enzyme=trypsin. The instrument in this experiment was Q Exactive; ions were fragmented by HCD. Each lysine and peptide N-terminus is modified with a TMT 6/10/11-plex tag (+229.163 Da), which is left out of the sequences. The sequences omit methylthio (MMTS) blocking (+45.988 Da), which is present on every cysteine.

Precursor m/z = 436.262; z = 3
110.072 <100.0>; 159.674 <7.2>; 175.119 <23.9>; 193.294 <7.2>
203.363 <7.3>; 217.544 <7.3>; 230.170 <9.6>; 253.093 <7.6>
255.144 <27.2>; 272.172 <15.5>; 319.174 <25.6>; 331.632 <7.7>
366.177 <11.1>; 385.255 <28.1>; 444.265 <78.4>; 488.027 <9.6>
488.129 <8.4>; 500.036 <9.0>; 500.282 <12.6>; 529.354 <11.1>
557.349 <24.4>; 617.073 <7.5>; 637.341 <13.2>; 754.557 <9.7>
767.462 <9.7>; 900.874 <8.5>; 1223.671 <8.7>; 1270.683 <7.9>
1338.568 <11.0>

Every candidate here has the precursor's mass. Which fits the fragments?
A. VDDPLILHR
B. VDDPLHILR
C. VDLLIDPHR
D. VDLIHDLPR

Choice D (VDLIHDLPR). For the b and y ions, the match counts are 2 for A, 2 for B, 5 for C and 8 for D.

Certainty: confident
Peak labels: 110.072: H immonium, 444.265: b2, 385.255: y3, 255.144: y2-NH3, 319.174: y5++, 557.349: b3, 175.119: y1, 272.172: y2, 637.341: y5, 500.282: y4, 529.354: a3, 366.177: int(IHD), 230.170: cleaved tag, 253.093: int(HD)